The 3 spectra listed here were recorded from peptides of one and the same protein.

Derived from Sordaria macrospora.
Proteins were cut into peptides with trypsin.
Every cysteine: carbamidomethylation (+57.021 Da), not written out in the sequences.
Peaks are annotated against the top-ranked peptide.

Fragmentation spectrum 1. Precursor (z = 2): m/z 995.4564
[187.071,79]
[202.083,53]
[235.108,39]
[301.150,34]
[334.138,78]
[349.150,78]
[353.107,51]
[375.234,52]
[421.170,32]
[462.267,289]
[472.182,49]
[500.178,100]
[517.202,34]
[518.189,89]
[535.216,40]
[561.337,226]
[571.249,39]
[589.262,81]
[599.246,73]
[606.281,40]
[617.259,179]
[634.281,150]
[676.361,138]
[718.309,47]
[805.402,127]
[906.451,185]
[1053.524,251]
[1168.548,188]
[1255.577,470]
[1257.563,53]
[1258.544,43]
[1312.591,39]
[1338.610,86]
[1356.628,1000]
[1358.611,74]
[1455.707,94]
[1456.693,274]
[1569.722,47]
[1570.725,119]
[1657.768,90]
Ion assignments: 375.23 y_3 +TRV, 462.27 y_4 +S, 561.34 y_5 +V, 676.36 y_6 +D, 805.40 y_7 +E, 906.45 y_8 +T, 1053.52 y_9 +F, 1168.55 y_10 +D, 1255.58 y_11 +S, 1356.63 y_12 +T, 1455.71 y_13 +V, 1569.72 y_14 +N, 187.07 b_2 +GE, 334.14 b_3 +F, 421.17 b_4 +S, 535.22 b_5 +N, 634.28 b_6 +V, 1338.61 y_12-H2O, 517.20 b_5-H2O, 518.19 b_5-NH3, 617.26 b_6-NH3, 718.31 b_7-NH3, 202.08 int. SN, 235.11 int. FS, 301.15 int. SNV, 349.15 int. FSN
Candidate peptides: {"GEFSNVTSDFTEDVSTRV": 0.99}

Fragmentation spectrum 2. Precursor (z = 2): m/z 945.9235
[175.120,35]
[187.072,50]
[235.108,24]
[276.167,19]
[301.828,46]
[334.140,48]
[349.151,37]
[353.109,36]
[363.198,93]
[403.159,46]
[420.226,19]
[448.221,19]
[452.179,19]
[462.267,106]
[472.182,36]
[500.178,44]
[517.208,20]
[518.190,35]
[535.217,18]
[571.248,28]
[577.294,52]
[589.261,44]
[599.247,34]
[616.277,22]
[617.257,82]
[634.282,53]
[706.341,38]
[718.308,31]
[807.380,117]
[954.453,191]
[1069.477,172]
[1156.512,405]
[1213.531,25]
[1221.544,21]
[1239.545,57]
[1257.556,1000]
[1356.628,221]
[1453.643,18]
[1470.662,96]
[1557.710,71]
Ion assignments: 175.12 y_1 +R, 276.17 y_2 +T, 363.20 y_3 +S, 462.27 y_4 +V, 577.29 y_5 +D, 706.34 y_6 +E, 807.38 y_7 +T, 954.45 y_8 +F, 1069.48 y_9 +D, 1156.51 y_10 +S, 1257.56 y_11 +T, 1356.63 y_12 +V, 1470.66 y_13 +N, 1557.71 y_14 +S, 187.07 b_2 +GE, 334.14 b_3 +F, 535.22 b_5 +SN, 634.28 b_6 +V, 1239.55 y_11-H2O, 1453.64 y_13-NH3, 403.16 b_4-H2O, 517.21 b_5-H2O, 518.19 b_5-NH3, 616.28 b_6-H2O, 617.26 b_6-NH3, 718.31 b_7-NH3, 235.11 int. FS, 349.15 int. FSN, 448.22 int. FSNV
Candidate peptides: {"GEFSNVTSDFTEDVSTR": 0.99}

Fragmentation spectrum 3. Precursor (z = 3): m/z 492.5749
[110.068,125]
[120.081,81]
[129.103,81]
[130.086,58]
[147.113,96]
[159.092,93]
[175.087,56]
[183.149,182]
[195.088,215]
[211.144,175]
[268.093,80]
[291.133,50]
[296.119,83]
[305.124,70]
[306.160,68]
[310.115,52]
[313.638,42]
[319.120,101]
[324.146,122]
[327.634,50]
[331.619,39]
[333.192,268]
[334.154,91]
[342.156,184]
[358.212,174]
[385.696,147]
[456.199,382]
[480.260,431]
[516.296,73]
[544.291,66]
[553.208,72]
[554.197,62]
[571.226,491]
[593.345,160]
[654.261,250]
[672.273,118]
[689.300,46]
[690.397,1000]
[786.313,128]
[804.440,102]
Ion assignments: 147.11 y_1 +K, 333.19 y_2 +W, 480.26 y_3 +F, 593.35 y_4 +I, 690.40 y_5 +P, 804.44 y_6 +N, 195.09 b_2 +HG, 342.16 b_3 +F, 456.20 b_4 +N, 571.23 b_5 +D, 672.27 b_6 +T, 786.31 b_7 +N, 129.10 y_1-H2O, 130.09 y_1-NH3, 324.15 b_3-H2O, 554.20 b_5-NH3, 654.26 b_6-H2O, 327.63 b_6-H2O++, 183.15 int. PI-CO, 211.14 int. PI, 306.16 int. FW-CO, 334.15 int. FW, 358.21 int. PIF, 544.29 int. PIFW, 120.08 imm F, 159.09 imm W
Candidate peptides: {"HGFNDTNPIFWK": 0.99}

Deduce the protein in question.
Proteasome subunit beta (SMACR_02780, A0A8S8ZVE2).

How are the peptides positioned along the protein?
HGFNDTNPIFWK (257-268), GEFSNVTSDFTEDVSTR (274-290), GEFSNVTSDFTEDVSTRV (274-291).

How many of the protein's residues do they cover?
30 of 291 residues covered (10%).